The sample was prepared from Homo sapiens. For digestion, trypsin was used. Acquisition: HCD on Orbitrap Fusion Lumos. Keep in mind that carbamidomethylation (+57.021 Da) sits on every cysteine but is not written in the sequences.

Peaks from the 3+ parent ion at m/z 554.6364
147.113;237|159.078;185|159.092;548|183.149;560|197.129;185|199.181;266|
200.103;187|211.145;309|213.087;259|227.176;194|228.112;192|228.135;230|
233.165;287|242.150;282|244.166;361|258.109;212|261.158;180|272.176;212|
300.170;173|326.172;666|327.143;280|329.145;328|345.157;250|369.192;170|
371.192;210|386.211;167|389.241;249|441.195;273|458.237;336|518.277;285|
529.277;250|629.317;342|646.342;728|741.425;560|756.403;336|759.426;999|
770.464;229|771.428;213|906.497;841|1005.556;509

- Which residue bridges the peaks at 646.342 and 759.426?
  For a gap of 113.084, the match is leucine or isoleucine (L/I), with residue mass 113.084.

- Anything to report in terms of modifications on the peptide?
  No, there is none to report.

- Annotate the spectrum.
  147.113 is y1, 159.078 is b2, 159.092 is imm W, 200.103 is internal AQ, 228.135 is internal QV, 233.165 is internal FL-CO, 242.150 is internal LQ, 258.109 is internal QE, 261.158 is internal FL, 272.176 is internal WI-CO, 300.170 is internal WI, 327.143 is b3-H2O, 345.157 is b3, 371.192 is internal LQE, 389.241 is y3, 458.237 is b4, 518.277 is y4, 529.277 is b5, 629.317 is y5-NH3, 646.342 is y5, 741.425 is y6-H2O, 756.403 is b7, 759.426 is y6, 906.497 is y7, 1005.556 is y8

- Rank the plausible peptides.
  1. ASWIAQVFLQELEK (0.99)

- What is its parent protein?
  Tetratricopeptide repeat protein 7A (TTC7A, Q9ULT0), residues 203 to 216.

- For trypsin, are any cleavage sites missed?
  No missed cleavages.